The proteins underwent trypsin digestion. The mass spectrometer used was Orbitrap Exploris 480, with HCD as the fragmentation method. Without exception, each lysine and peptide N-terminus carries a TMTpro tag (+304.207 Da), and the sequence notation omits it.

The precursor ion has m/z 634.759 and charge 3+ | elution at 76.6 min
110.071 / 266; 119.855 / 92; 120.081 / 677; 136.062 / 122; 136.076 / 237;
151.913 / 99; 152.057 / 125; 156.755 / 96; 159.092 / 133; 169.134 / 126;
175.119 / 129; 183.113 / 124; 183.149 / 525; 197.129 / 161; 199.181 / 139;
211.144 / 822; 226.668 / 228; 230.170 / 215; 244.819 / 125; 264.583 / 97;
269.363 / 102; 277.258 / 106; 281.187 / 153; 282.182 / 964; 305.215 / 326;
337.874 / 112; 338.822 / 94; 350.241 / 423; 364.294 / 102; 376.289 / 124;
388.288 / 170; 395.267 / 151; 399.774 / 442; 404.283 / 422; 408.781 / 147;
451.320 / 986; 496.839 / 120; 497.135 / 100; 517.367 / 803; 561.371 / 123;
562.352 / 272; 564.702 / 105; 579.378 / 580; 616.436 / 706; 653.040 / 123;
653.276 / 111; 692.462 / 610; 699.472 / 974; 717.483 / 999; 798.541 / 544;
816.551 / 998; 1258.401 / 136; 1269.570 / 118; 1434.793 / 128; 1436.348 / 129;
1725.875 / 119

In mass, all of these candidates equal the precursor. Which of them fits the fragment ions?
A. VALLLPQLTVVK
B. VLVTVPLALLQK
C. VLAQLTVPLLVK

The peptide is VLVTVPLALLQK (B). Matching the b and y ions to the spectrum gives 2 for A, 8 for B and 3 for C.

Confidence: 99%
Peak annotations:
169.134  int. VP-CO
183.149  int. PL-CO
197.129  int. VP
211.144  int. PL
282.182  int. PLA
305.215  intact tag
376.289  a1+
395.267  int. PLAL
404.283  b1+
451.320  y1+
517.367  b2+
561.371  y2-H2O+
562.352  y2-NH3+
579.378  y2+
616.436  b3+
692.462  y3+
699.472  b4-H2O+
717.483  b4+
798.541  b5-H2O+
816.551  b5+